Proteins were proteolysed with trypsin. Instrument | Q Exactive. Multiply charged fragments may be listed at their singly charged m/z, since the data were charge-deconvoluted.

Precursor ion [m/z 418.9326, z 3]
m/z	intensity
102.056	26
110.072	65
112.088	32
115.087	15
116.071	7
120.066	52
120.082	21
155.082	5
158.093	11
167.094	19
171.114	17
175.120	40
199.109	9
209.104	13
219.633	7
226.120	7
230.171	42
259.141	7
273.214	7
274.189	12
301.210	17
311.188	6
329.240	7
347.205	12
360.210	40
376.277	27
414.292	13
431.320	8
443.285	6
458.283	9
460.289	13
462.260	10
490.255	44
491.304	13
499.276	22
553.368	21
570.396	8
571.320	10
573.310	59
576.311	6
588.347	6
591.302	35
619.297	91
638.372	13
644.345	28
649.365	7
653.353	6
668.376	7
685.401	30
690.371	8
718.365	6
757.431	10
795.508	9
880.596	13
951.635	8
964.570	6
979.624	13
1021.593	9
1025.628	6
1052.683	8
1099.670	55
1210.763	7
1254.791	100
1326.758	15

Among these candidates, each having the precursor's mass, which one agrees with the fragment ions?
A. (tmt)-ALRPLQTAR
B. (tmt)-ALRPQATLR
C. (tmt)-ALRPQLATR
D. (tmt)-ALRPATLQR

Choice C ((tmt)-ALRPQLATR). The counts of b and y ions that match are 7 for A, 8 for B, 10 for C and 6 for D.

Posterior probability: 0.99
Fragment annotation: immonium R-NH3 (112.088) | y(1)-NH3 (158.093) | y(1) (175.120) | tag ion (230.171) | y(2)-NH3 (259.141) | a(1) (273.214) | b(1) (301.210) | y(3) (347.205) | b(2) (414.292) | y(4) (460.289) | b(3)-NH3 (553.368) | b(3) (570.396) | y(5)-NH3 (571.320) | y(5) (588.347) | y(6)-NH3 (668.376) | y(6) (685.401) | b(5) (795.508) | a(7) (951.635) | b(7) (979.624) | prec (1254.791)